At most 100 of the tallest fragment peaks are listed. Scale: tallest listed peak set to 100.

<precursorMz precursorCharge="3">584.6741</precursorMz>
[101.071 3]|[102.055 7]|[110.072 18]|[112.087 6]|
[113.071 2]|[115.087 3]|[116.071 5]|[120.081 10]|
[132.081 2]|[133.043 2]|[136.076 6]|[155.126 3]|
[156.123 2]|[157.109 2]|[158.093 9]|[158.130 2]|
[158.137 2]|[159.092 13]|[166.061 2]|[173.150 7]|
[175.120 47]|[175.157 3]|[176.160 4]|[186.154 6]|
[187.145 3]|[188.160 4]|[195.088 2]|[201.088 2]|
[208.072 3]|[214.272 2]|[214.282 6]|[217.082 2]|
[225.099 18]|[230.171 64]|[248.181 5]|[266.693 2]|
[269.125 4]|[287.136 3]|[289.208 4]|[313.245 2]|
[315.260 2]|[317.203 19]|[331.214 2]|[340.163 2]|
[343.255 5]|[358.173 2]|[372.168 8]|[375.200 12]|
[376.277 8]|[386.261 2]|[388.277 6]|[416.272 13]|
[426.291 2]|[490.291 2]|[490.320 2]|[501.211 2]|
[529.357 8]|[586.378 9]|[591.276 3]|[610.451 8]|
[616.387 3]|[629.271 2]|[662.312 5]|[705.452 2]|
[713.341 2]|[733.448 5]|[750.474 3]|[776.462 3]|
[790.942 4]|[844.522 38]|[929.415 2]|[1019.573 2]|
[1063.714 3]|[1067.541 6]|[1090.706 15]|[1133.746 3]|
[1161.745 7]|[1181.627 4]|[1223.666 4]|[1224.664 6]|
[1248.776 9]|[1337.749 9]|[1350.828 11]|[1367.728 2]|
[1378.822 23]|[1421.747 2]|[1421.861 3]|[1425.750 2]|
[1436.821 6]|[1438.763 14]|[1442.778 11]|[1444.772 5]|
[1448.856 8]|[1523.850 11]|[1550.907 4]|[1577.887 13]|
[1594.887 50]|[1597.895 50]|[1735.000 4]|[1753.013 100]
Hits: {"(+229.16)-SVLGFK(+229.16)ASEAER": "99%"}
PTMs: a TMT 6/10/11-plex tag on the N-terminus and a TMT 6/10/11-plex tag on K6 | Formula: C72[13C]8H132N18[15N]2O23 | Calculated monoisotopic mass: 1750.9983 Da | Share of listed intensity explained: 35% | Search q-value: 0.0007 | Observed mass: 1751.000 Da | Order not fixed by the main ion series: none
Identified fragments:
102.06,imm. E
112.09,imm. R-NH3
120.08,imm. F
157.11,y1-H2O
158.09,y1-NH3
175.12,y1
230.17,whole tag
287.14,y2-NH3
289.21,a1
317.20,b1
358.17,y3-NH3
375.20,y3
388.28,a2
416.27,b2
529.36,b3
586.38,b4
591.28,y5
662.31,y6
705.45,a5
733.45,b5
1019.57,y7
1090.71,b6
1133.75,a7
1161.75,b7
1223.67,y9
1224.66,y9 M+1
1248.78,b8
1448.86,b10
1577.89,b11

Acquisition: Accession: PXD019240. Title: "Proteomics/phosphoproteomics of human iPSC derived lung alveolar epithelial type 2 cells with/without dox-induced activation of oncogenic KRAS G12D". Biological source: Homo sapiens. The protein sample was treated with trypsin for digestion. Measurements were performed with Q Exactive HF-X as the instrument. Multiply charged fragments may be listed at their singly charged m/z, since the data were charge-deconvoluted.